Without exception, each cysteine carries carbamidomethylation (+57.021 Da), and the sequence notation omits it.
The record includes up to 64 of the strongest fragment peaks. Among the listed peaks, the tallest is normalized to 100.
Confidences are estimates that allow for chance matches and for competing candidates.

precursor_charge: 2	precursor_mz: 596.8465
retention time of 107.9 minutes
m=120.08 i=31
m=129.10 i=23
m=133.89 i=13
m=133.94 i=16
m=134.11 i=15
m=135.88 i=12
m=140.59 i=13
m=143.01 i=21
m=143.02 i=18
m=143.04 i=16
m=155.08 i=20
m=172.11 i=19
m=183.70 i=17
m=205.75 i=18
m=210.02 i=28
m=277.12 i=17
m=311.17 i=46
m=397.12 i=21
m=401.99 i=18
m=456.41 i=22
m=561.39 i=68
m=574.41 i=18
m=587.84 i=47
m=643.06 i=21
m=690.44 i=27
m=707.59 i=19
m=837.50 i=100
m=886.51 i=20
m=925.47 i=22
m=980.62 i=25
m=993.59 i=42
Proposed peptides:
1) QAGVFEPTIVK[+4.0251] (85%)
PTMs: a SILAC label on K11 | Elemental formula: C55H85[2H]4N13O16 | Share of listed intensity explained: 48% | Source protein: T-complex protein 1 subunit alpha (TCP1, P17987) | Position in protein: 500-510 | Taxon: Homo sapiens
Fragment matches: imm F (120.08), y1-NH3 (134.11), a2 (172.11), int(FE) (277.12), y5 (561.39), parent-H2O 2+ (587.84), y6 (690.44), y7 (837.50), b9-H2O (925.47), y9 (993.59)

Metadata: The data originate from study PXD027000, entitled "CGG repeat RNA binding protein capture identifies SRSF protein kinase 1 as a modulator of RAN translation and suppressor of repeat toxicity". The sample originates from Homo sapiens. The study captures proteins bound to CGG repeat RNA inside cells to find regulators of repeat-associated non-AUG (RAN) translation in FXTAS. HEK293T cells were SILAC-labelled, with light cells expressing a PP7-tagged AUG-nLuc control RNA, medium cells a CGG100 repeat RNA and heavy cells a GGGGCC70 repeat RNA. Tagged RNAs were pulled down via FLAG-tagged PP7 coat protein under basal conditions or after thapsigargin-induced stress, in two independent experiments. Experimental condition: strain: HEK293T; material: cells; extract: FLAG pull-down of PP7-tagged RNA. Protease used: trypsin. MS/MS on Orbitrap Fusion, fragmentation by HCD.